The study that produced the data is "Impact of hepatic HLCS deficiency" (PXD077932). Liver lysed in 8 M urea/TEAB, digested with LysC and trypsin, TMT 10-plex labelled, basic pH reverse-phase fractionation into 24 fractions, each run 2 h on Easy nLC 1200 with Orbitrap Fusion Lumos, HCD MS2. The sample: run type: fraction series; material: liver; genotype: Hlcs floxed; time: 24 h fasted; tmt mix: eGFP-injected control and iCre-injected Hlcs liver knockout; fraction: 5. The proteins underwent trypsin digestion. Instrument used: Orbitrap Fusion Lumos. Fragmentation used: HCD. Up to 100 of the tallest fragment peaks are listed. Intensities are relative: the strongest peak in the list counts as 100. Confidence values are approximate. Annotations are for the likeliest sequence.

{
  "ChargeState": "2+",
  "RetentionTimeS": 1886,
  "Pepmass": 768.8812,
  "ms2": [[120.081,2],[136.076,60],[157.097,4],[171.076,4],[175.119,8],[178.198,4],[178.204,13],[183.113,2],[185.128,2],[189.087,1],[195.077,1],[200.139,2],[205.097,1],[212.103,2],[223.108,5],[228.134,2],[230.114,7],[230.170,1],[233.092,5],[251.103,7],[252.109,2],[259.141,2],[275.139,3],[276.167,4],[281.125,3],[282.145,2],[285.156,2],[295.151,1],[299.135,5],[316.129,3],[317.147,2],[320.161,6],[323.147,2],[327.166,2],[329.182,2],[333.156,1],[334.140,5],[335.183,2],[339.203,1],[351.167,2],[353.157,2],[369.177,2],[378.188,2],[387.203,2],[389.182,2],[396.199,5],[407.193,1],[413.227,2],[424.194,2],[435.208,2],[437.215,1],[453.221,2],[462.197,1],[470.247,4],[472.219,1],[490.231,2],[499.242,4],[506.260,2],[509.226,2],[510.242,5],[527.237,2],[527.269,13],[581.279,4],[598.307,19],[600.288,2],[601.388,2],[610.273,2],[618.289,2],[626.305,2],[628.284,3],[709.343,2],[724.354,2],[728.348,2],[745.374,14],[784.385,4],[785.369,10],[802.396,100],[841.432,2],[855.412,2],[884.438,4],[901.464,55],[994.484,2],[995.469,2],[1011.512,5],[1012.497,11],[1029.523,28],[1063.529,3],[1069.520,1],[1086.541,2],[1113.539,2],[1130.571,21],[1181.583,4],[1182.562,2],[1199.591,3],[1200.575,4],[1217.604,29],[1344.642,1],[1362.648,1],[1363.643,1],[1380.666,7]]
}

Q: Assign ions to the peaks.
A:
mz,ion
175.12,y1
276.17,y2
413.23,y3
470.25,y4
527.27,y5
598.31,y6
745.37,y7
802.40,y8
901.46,y9
1029.52,y10
1130.57,y11
1217.60,y12
1380.67,y13
157.10,b2
320.16,b3
407.19,b4
1362.65,b14
259.14,y2-NH3
396.20,y3-NH3
453.22,y4-NH3
510.24,y5-NH3
581.28,y6-NH3
728.35,y7-NH3
784.39,y8-H2O
785.37,y8-NH3
884.44,y9-NH3
1011.51,y10-H2O
1012.50,y10-NH3
506.26,y10-H2O 2+
1113.54,y11-NH3
1199.59,y12-H2O
1200.58,y12-NH3
1363.64,y13-NH3
389.18,b4-H2O
490.23,b5-H2O
618.29,b6-H2O
1344.64,b14-H2O
171.08,internal ST-H2O
189.09,internal ST
200.14,internal QV-CO
205.10,internal GF
212.10,internal TQ-H2O
223.11,internal YS-CO
228.13,internal QV
230.11,internal TQ
233.09,internal YS-H2O
251.10,internal YS
252.11,internal GGH
285.16,internal QVG
299.14,internal STQ-H2O
317.15,internal STQ
323.15,internal AGGH
329.18,internal TQV
333.16,internal GFAG
353.16,internal GGHT
120.08,imm F
136.08,imm Y

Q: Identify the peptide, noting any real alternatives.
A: GVYSTQVGFAGGHTR (confidence 0.99)